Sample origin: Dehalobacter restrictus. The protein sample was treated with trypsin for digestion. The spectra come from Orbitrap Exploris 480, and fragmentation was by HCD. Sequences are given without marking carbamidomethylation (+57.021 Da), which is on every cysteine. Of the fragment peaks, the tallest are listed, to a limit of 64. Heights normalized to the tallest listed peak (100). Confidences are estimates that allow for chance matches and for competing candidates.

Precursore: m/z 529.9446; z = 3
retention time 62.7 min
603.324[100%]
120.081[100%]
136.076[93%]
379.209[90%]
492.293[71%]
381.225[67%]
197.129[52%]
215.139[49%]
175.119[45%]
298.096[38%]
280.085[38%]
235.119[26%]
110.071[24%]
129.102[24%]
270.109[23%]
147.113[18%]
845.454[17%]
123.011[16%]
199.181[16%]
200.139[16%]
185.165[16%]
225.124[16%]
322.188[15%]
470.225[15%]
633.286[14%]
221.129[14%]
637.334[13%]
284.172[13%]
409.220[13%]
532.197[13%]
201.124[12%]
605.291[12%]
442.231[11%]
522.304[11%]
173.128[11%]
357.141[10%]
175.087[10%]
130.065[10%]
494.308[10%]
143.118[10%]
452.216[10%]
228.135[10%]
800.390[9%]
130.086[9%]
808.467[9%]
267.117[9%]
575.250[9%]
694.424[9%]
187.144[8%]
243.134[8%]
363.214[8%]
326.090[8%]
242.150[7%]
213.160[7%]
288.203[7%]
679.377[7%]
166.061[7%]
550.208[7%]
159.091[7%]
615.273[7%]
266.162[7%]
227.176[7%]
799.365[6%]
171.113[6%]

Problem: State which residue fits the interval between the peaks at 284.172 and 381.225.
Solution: Gap: 97.053 | Match: proline (P) | Residue mass: 97.053

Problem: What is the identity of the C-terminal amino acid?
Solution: Lysine, i.e. K.

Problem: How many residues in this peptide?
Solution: A total of 14 residues.

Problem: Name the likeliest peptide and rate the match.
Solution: PGDSLYFNSLIPHK, 99%

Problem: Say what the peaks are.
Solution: 110.071 is Imm-H, 120.081 is Imm-F, 129.102 is y1-H2O, 130.086 is y1-NH3, 136.076 is Imm-Y, 147.113 is y1, 266.162 is y2-H2O, 270.109 is b3, 284.172 is y2, 357.141 is b4, 363.214 is y3-H2O, 381.225 is y3, 442.231 is a5, 452.216 is b5-H2O, 470.225 is b5, 494.308 is y4, 605.291 is a6, 615.273 is b6-H2O, 633.286 is b6, 694.424 is y6, 808.467 is y7

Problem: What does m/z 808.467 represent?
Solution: For m/z 808.467, the assignment is y7: the last 7 residues (NSLIPHK), charge 1+.

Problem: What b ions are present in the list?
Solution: b3, b4, b5 and b6.

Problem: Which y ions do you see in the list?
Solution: y1, y2, y3, y4, y6 and y7.